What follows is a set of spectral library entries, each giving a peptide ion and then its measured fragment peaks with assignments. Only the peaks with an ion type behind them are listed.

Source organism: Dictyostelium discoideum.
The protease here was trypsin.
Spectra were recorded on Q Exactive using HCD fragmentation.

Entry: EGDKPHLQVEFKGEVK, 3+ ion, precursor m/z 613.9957
{129.103, 1000} [y1-H2O]|{130.087, 199} [y1-NH3]|{147.113, 404} [y1]|{235.121, 380} [int. PH]
{242.150, 102} [int. LQ]|{246.182, 446} [y2]|{323.652, 203} [b6-H2O 2+]|{380.196, 88} [b7-H2O 2+]
{414.235, 109} [y4-H2O]|{432.247, 304} [y4]|{444.225, 337} [b8-H2O 2+]|{453.229, 87} [b8 2+]
{493.757, 82} [b9-H2O 2+]|{558.283, 98} [b10-H2O 2+]|{560.342, 221} [y5]|{588.837, 96} [y10 2+]
{607.990, 632} [p-H2O 3+]|{608.323, 908} [p-NH3 3+]|{646.294, 600} [b6-H2O]|{657.365, 103} [y11 2+]
{664.305, 121} [b6]|{705.891, 468} [y12 2+]|{707.408, 311} [y6]|{759.379, 242} [b7-H2O]
{777.396, 110} [b7]|{789.398, 223} [b14-NH3 2+]|{836.457, 398} [y7]|{887.439, 206} [b8-H2O]
{935.517, 332} [y8]|{1046.562, 92} [y9-NH3]|{1063.572, 102} [y9]|{1176.660, 188} [y10]
Estimated confidence: 99%

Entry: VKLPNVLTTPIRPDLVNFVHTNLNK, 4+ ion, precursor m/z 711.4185
{211.145, 89} [b2-NH3]|{212.104, 1000} [int. PN]|{228.172, 663} [b2]|{261.156, 104} [y2]
{311.172, 753} [int. PNV]|{323.244, 205} [b3-H2O]|{341.256, 613} [b3]|{424.257, 282} [int. LPNV]
{488.286, 122} [y4]|{589.336, 240} [y5]|{626.352, 208} [y16 3+]|{726.395, 443} [y6]
{825.460, 117} [y7]|{834.798, 265} [y22 3+]|{939.028, 323} [y16 2+]|{972.517, 208} [y8]
{989.550, 113} [y17 2+]|{1031.569, 201} [y18-NH3 2+]|{1040.076, 425} [y18 2+]|{1040.578, 874} [y18 2+ iso1]
{1096.614, 501} [y19 2+]|{1146.152, 197} [y20 2+]|{1146.652, 356} [y20 2+ iso1]|{1194.665, 113} [y21-NH3 2+]
Estimated confidence: 99%

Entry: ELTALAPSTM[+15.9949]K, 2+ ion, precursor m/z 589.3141
{84.045, 118} [imm(E-H2O)]|{84.082, 107} [imm(K-NH3)]|{86.097, 439} [imm(L/I)]|{102.056, 134} [a1]
{129.103, 291} [y1-H2O]|{145.098, 138} [int. TA-CO]|{173.092, 259} [int. TA]|{185.129, 148} [int. AL]
{215.140, 1000} [a2]|{225.124, 198} [b2-H2O]|{243.134, 278} [b2]|{286.177, 125} [int. LTA]
{290.145, 57} [y5 2+]|{294.150, 67} [y2]|{326.173, 433} [b3-H2O]|{344.183, 72} [b3]
{369.214, 59} [int. LAPS]|{395.196, 66} [y3]|{397.210, 342} [b4-H2O]|{415.218, 48} [b4]
{482.227, 50} [y4]|{510.291, 58} [b5-H2O]|{515.284, 476} [y5-CH4SO]|{561.269, 51} [y5-H2O]
{579.283, 853} [y5]|{586.321, 368} [y6-CH4SO]|{650.320, 500} [y6]|{699.406, 140} [y7-CH4SO]
{763.403, 272} [y7]|{834.439, 142} [y8]|{871.488, 135} [y9-CH4SO]|{935.485, 148} [y9]
Estimated confidence: 99%

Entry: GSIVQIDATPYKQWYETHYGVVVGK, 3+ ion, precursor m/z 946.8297
{204.135, 307} [y2]|{228.135, 154} [int. VQ]|{233.129, 169} [int. PY-CO]|{240.135, 1000} [b3-H2O]
{258.145, 549} [b3]|{261.125, 115} [int. PY]|{303.203, 133} [y3]|{329.218, 89} [a4]
{357.214, 393} [b4]|{389.218, 276} [int. PYK]|{402.273, 139} [y4]|{558.364, 289} [y6]
{721.429, 104} [y7]|{858.488, 145} [y8]|{959.528, 162} [y9]|{977.500, 310} [y16 2+]
{978.004, 428} [y16 2+ iso1]|{1088.577, 127} [y10]|{1112.548, 117} [y19-NH3 2+]|{1121.060, 372} [y19 2+]
{1169.084, 135} [y20-NH3 2+]|{1233.636, 345} [y11-H2O]|{1251.642, 160} [y11]|{1548.740, 141} [y13-NH3]
Estimated confidence: 99%

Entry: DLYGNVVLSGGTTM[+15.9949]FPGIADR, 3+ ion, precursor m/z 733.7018
{175.119, 185} [y1]|{201.124, 393} [a2]|{229.119, 135} [b2]|{249.091, 34} [int. TM[+15.9949]]
{271.141, 125} [int. GNV]|{290.147, 31} [y2]|{314.675, 108} [y6 2+]|{335.135, 166} [int. YGN]
{361.184, 146} [y3]|{392.182, 30} [b3]|{434.205, 38} [int. YGNV]|{454.229, 33} [int. PGIAD]
{531.290, 155} [y5]|{546.221, 38} [b5-NH3]|{611.319, 33} [y6-NH3]|{628.344, 1000} [y6]
{645.291, 106} [b6-NH3]|{662.320, 144} [b6]|{663.315, 44} [y13 2+]|{761.388, 44} [b7]
{775.412, 394} [y7]|{959.501, 76} [y9-CH4SO]|{1023.497, 34} [y9]|{1238.584, 30} [y12]
{1261.615, 81} [y13-CH4SO]|{1325.620, 36} [y13]
Estimated confidence: 99%